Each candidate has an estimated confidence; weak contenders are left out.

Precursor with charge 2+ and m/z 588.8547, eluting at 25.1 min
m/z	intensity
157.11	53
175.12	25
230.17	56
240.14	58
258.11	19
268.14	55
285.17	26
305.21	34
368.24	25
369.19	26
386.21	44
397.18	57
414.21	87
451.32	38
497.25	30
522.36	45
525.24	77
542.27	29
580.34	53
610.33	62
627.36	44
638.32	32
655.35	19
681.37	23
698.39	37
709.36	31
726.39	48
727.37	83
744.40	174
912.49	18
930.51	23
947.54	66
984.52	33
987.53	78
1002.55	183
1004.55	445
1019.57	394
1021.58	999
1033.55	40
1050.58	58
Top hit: RQEQIAK[TMTpro]
Reliability: 99%
Mods: a TMTpro tag on K7
Elemental formula: C44[13C]7H90N14[15N]2O15
Mass error: +0.1 ppm
Matched intensity: 20%
Backbone bonds with an ion: 5 of 6
Species: Mus musculus
Order taken from the database: R1-Q2
Fragment ions: b2-17 = 268.14; b2 = 285.17; cleaved tag = 305.21; a3 = 386.21; b3-17 = 397.18; b3 = 414.21; y1 = 451.32; y2 = 522.36; b4-17 = 525.24; b4 = 542.27; precursor-17^2 = 580.34; a5 = 627.36; b5-17 = 638.32; b5 = 655.35; a6 = 698.39; b6-17 = 709.36; b6 = 726.39

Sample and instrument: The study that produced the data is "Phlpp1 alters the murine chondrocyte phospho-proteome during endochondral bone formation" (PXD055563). This one is from Mus musculus. Proteins were proteolysed with trypsin. The experiment used Orbitrap Fusion Lumos as its mass spectrometer.